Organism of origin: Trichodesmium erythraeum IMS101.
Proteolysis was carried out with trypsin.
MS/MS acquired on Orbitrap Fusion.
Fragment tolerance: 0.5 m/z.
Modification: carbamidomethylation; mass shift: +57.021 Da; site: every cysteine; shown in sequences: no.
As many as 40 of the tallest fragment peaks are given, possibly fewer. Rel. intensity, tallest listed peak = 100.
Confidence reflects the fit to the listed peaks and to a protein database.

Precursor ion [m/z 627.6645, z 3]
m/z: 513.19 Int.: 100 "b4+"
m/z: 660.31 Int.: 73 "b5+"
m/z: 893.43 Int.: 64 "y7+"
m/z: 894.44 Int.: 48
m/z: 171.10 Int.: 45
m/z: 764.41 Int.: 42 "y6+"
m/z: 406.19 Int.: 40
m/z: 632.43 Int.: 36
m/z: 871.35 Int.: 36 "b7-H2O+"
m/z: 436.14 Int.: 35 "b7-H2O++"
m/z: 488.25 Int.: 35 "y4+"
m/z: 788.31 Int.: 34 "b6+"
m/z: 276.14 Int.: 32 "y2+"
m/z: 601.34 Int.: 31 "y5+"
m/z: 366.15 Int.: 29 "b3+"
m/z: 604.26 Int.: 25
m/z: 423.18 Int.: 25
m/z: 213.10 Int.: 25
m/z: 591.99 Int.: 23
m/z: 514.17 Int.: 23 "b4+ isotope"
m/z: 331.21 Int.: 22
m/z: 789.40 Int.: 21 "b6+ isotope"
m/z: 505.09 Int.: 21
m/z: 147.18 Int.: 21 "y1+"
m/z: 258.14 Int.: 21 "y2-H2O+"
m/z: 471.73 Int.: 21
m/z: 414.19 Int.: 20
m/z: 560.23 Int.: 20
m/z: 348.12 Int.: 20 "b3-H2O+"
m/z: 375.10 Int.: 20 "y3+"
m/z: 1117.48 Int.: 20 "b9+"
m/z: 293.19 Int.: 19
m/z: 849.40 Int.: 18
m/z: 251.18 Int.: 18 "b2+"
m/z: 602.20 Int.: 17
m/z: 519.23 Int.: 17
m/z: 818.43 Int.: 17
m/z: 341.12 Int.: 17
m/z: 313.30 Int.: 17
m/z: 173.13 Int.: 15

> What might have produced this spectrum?
1. HLDFFQTVEYLIVEK (confident)

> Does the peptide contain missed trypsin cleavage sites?
Zero.